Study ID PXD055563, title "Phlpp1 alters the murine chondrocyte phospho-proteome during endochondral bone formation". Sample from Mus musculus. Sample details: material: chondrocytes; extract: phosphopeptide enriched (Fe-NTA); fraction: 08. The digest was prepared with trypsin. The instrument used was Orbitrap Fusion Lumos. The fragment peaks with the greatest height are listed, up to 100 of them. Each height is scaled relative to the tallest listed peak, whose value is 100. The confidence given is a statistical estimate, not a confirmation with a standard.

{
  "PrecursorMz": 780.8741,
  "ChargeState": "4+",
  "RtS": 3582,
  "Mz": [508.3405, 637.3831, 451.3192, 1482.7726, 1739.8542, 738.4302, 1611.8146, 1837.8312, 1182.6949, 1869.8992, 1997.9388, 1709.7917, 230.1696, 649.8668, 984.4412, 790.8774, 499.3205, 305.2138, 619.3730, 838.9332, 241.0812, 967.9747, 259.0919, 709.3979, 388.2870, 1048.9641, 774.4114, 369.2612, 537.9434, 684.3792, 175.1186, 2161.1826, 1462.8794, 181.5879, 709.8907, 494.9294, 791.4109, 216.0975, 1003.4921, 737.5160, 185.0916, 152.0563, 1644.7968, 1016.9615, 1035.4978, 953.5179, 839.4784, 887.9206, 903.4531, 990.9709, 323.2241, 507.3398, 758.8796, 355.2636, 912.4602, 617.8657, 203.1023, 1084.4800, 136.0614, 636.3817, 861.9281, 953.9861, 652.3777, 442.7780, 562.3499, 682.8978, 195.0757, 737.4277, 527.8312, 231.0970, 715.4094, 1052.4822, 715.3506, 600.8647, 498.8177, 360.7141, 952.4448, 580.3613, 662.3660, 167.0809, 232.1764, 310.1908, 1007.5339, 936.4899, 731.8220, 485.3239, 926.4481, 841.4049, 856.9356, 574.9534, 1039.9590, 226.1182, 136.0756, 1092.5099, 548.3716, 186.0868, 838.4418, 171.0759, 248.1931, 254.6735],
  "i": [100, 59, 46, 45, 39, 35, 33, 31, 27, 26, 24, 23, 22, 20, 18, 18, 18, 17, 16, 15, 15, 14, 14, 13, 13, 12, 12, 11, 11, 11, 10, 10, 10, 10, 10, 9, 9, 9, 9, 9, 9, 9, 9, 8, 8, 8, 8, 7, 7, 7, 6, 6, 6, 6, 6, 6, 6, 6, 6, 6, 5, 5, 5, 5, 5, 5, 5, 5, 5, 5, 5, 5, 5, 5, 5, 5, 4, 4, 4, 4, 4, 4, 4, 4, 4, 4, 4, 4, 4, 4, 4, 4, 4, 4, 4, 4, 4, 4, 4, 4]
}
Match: (tmtpro)-K(tmtpro)M(ox)LGEDS(ph)DEEEEANTTEGK(tmtpro) (0.99)
PTMs: a TMTpro tag on the N-terminus, a TMTpro tag on K1, oxidation on M2, phosphorylation on S7 and a TMTpro tag on K19
Monoisotopic mass: 3119.4675 Da
Explained intensity: 55%
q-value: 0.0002
Order not fixed by the main ion series: E5-D6, S7-D8
Ions assigned:
mz,ion
185.0916,int TT-H2O
186.0868,int AN
203.1023,int TT
216.0975,int NT
231.0970,int TE
241.0812,int EE-H2O
254.6735,y2++
259.0919,int EE
305.2138,intact tag
310.1908,y3-H2O++
360.7141,y4-H2O++
369.2612,b1++
442.7780,b2++
451.3192,y1
499.3205,b3++
508.3405,y2
527.8312,b4++
619.3730,y3-H2O
637.3831,y3
649.8668,b6++
684.3792,b7-H3PO4++
737.5160,b1
738.4302,y4
790.8774,b8++
839.4784,y5
936.4899,y6-NH3
953.5179,y6
984.4412,b11++
1007.5339,y7-NH3
1035.4978,b13-H3PO4++
1039.9590,b12-H2O++
1048.9641,b12++
1084.4800,b13++
1092.5099,b14-H3PO4++
1482.7726,b8-H3PO4
1611.8146,b9-H3PO4
1709.7917,b9
1869.8992,b11-H3PO4